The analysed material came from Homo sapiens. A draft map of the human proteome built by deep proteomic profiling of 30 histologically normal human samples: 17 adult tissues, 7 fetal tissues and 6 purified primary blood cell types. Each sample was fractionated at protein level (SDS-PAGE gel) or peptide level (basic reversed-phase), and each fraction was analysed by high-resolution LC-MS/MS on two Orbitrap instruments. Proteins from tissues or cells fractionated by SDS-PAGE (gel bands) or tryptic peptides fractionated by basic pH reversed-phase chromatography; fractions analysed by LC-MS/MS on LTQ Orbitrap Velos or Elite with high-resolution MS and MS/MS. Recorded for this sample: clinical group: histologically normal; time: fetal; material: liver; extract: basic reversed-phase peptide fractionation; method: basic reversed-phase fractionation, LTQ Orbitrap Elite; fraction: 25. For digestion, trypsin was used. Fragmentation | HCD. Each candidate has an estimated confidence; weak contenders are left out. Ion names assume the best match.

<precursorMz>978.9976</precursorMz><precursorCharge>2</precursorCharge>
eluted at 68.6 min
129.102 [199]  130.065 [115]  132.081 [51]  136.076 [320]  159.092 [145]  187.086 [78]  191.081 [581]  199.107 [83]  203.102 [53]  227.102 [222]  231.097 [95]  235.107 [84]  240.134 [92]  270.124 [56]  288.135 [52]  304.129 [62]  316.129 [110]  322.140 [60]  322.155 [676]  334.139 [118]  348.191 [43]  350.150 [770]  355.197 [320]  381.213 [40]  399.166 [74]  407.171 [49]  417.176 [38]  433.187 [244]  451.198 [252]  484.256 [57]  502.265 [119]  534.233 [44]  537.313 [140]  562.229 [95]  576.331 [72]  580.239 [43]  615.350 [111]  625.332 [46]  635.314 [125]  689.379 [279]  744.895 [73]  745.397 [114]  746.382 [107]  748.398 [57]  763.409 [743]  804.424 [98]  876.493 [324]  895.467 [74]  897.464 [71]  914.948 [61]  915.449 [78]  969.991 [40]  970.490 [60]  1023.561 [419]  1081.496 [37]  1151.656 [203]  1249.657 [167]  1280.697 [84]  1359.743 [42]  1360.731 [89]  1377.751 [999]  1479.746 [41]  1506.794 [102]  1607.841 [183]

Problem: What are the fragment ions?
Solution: 381.213 (y3 +FSK) | 537.313 (y4 +R) | 763.409 (y6 +PE) | 876.493 (y7 +L) | 1023.561 (y8 +F) | 1151.656 (y9 +K) | 576.331 (y9^2) | 1280.697 (y10 +E) | 1377.751 (y11 +P) | 689.379 (y11^2) | 1506.794 (y12 +E) | 1607.841 (y13 +T) | 804.424 (y13^2) | 897.464 (y14^2 +W) | 350.150 (b2 +YW) | 451.198 (b3 +T) | 580.239 (b4 +E) | 1081.496 (b8) | 129.102 (y1-H2O) | 745.397 (y6-H2O) | 746.382 (y6-NH3) | 1359.743 (y11-H2O) | 1360.731 (y11-NH3) | 744.895 (y12-H2O^2) | 433.187 (b3-H2O) | 562.229 (b4-H2O) | 322.155 (a2) | 969.991 (prec-H2O^2) | 970.490 (prec-NH3^2) | 199.107 (EP-CO internal) | 203.102 (TE-CO internal) | 227.102 (EP internal) | 231.097 (TE internal) | 235.107 (FS internal) | 270.124 (WT-H2O internal) | 288.135 (WT internal) | 355.197 (PEK internal) | 399.166 (WTE-H2O internal) | 417.176 (WTE internal) | 502.265 (PEKF internal) | 615.350 (PEKFL internal) | 136.076 (Y immonium) | 159.092 (W immonium)

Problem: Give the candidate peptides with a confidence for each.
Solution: YWTEPEKFLPERFSK (0.99)

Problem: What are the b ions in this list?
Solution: b2, b3, b4 and b8.